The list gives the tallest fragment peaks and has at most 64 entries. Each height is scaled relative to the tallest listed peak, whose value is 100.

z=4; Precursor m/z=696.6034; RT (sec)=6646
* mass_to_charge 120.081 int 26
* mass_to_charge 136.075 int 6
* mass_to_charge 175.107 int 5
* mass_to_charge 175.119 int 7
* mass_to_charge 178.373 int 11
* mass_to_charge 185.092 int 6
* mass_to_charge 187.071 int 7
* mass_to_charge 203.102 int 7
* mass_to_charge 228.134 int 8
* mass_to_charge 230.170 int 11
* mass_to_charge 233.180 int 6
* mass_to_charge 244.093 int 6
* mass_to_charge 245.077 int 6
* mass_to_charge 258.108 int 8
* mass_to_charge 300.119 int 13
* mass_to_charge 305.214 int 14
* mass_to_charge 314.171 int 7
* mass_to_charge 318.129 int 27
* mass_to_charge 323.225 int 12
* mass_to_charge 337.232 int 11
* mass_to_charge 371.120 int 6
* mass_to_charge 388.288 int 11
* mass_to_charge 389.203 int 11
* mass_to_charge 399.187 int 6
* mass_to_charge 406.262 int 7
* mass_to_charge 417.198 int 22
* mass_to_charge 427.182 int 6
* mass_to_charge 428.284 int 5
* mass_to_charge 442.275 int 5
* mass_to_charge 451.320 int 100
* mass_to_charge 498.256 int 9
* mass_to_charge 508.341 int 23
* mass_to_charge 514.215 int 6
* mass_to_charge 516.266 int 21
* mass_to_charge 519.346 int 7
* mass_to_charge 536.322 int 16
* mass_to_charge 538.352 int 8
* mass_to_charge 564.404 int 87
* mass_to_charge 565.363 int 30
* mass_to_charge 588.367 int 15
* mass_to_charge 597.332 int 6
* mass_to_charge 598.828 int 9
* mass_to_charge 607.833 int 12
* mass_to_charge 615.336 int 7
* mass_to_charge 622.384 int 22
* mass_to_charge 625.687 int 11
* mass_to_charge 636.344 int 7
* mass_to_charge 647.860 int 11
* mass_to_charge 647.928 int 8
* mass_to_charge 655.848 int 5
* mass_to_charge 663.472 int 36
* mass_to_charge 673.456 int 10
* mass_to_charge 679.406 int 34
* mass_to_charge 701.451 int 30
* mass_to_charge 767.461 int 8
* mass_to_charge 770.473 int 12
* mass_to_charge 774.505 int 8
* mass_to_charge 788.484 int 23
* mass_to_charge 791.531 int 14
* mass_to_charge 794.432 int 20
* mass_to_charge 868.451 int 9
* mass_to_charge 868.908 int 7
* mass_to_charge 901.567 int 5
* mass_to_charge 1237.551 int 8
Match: TTDVVVAGEFDQGSDEENVQVLK[+304.2071] [90%]
PTMs: a TMTpro tag on K23 | Source protein: Chymotrypsinogen B (Ctrb1, Q9CR35) | Protein positions: 80-102 | Species: Mus musculus | Observed mass: 2782.384 Da | Stretches of unproven order: A7-V19
Peaks accounted for: 451.32 (y_1+); 564.40 (y_2+); 663.47 (y_3+); 318.13 (b_3+); 120.08 (imm F); 417.20 (b_4+); 516.27 (b_5+); 791.53 (y_4+); 305.21 (tag ion); 300.12 (b_3-H2O+); 389.20 (a_4+); 498.26 (b_5-H2O+); 774.51 (y_4-NH3+); 258.11 (internal-AGE); 228.13 (internal-VQ); 314.17 (internal-DVV); 615.34 (b_6+); 203.10 (b_2+); 187.07 (internal-GE); 399.19 (b_4-H2O+); 245.08 (internal-DE); 185.09 (b_2-H2O+); 244.09 (internal-DQ); 175.11 (a_2+)

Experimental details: Derived from Mus musculus. The digestion used trypsin. The instrument in this experiment was Orbitrap Fusion Lumos; ions were fragmented by HCD.